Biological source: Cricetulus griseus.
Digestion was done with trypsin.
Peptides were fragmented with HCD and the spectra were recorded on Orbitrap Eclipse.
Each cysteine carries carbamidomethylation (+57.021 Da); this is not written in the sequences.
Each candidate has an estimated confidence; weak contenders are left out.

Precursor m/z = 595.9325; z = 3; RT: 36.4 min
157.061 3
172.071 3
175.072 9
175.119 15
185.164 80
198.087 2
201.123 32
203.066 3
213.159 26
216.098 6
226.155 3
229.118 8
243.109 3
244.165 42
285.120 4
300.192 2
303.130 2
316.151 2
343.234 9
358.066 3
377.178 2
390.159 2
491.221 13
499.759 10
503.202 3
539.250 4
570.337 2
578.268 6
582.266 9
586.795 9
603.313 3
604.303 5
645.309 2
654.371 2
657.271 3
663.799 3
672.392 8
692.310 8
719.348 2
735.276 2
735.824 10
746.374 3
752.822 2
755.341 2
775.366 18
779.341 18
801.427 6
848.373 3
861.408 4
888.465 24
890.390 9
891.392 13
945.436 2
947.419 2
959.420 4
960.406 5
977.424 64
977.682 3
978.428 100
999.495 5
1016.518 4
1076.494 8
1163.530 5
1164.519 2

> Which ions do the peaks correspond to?
a2	201.123
y14^2+	779.341
y1	175.119
y13^2+	735.824
y10^2+	582.266
y12^2+	692.310
b2	229.118
y9	1076.494
y10	1163.530
y7	861.408
y6	746.374
y11^2+	663.799
b3	316.151

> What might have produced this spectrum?
DLSSGYSSQDAEKQDR
Match confidence: secure
Probably mixed in: SSQSESEIVPK, 2+, precursor 595.80. Ions: b2 175.072, y2 244.165, b3 303.130, y3 343.234, b4 390.159, y6 672.392, b7 735.276, y8 888.465, y9 1016.518